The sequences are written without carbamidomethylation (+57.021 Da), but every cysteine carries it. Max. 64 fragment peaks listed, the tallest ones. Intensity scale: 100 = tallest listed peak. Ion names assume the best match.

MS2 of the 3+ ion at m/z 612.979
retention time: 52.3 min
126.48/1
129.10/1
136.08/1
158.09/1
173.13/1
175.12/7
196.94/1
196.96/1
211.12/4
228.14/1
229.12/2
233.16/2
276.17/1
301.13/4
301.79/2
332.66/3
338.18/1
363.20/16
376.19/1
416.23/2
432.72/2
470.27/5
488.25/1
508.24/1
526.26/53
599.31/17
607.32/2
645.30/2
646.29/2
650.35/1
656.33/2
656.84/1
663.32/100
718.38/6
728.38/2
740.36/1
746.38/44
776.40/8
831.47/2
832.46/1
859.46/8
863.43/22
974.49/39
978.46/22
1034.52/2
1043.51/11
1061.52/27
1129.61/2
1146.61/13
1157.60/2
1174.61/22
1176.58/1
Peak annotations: [(175.12, "y1 +R"), (276.17, "y2 +T"), (363.20, "y3 +S"), (526.26, "y4 +Y"), (663.32, "y5 +H"), (776.40, "y6 +I"), (863.43, "y7 +S"), (978.46, "y8 +D"), (228.14, "b2 +AR"), (470.27, "b4 +LE"), (599.31, "b5 +E"), (746.38, "b6 +F"), (859.46, "b7 +I"), (974.49, "b8 +D"), (1061.52, "b9 +S"), (1174.61, "b10 +I"), (656.33, "b11^2 +H"), (158.09, "y1-NH3"), (645.30, "y5-H2O"), (646.29, "y5-NH3"), (211.12, "b2-NH3"), (728.38, "b6-H2O"), (1043.51, "b9-H2O"), (718.38, "a6"), (831.47, "a7"), (1146.61, "a10"), (229.12, "int(ID)"), (301.13, "int(HY)"), (338.18, "int(SIH)"), (376.19, "int(FID)"), (136.08, "Imm-Y")]
ID: ARLEEFIDSIHYSTR (0.99)
Molecular formula: C81H125N23O26
Share of listed intensity explained: 93%
Cleavages seen: 12 of 14
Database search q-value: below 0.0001
Species: Sordaria macrospora
Measured neutral mass: 1835.915 Da
Order taken from the database: A1-R2, L3-E4

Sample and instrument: Organism of origin: Sordaria macrospora. The sample: strain: R19027 (wild type); genotype: wild type; genome: PRJNA391581; material: mycelium; time: 7 days; medium: BMM liquid medium; method: trypsin digestion, pH 8. The peptides result from digestion with trypsin.